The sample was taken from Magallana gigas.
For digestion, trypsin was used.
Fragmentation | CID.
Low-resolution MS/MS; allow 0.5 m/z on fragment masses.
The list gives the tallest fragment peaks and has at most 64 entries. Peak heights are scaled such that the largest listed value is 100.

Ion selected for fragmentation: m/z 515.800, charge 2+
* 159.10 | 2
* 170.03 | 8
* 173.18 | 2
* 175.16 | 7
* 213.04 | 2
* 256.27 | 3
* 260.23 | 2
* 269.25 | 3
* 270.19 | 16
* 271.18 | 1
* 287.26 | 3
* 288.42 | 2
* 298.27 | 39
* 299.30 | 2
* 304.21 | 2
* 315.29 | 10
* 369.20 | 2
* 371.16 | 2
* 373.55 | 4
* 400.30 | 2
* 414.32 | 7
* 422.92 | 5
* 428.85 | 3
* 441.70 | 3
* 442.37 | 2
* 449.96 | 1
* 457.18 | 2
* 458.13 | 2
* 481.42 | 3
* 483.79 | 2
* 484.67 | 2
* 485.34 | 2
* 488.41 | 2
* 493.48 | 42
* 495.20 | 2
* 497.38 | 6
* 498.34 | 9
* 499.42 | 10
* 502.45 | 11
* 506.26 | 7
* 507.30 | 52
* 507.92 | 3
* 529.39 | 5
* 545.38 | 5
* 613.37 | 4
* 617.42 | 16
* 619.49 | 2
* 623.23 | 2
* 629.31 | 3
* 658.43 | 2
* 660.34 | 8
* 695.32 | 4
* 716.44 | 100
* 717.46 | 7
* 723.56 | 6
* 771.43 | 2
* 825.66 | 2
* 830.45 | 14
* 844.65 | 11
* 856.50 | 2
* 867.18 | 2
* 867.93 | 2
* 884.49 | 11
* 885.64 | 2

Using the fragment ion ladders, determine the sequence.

Precursor record: m/z 515.800 | charge 2+ | neutral mass 1029.585 Da.

Beginning at water plus a proton (19.018), read the y ions from the C-terminus:
y2 260.23: +241.21 = a gap consistent with K/Q + L/I
y4 502.45: +242.22 = a gap consistent with E + L/I, or K/Q + N
y5 617.42: +114.97 = D
y6 716.44: +99.02 = V
y7 844.65: +128.21 = K/Q
Difference between MH+ and the last y ion: 185.94 = W

b ladder, starting at 1.007 for a proton, read from the N-terminus:
b2 315.29: +314.28 = a gap consistent with K/Q + W
b3 414.32: +99.03 = V
b4 529.39: +115.07 = D
b5 658.43: +129.04 = E
b6 771.43: +113.00 = L/I
b7 884.49: +113.06 = L/I
Taking water and the last b ion from MH+ leaves 128.09 = K/Q

matched_peptide = WKVDELLK; calculated_mass = 1029.586 Da. These steps cannot tell L from I or K from Q.

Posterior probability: 0.99
Peak labels: 260.23 (y2 +LK); 502.45 (y4 +EL); 617.42 (y5 +D); 716.44 (y6 +V); 844.65 (y7 +K); 422.92 (y7++); 315.29 (b2 +WK); 414.32 (b3 +V); 529.39 (b4 +D); 658.43 (b5 +E); 771.43 (b6 +L); 884.49 (b7 +L); 298.27 (b2-NH3); 287.26 (a2); 717.46 (y6 isotope); 885.64 (b7 isotope)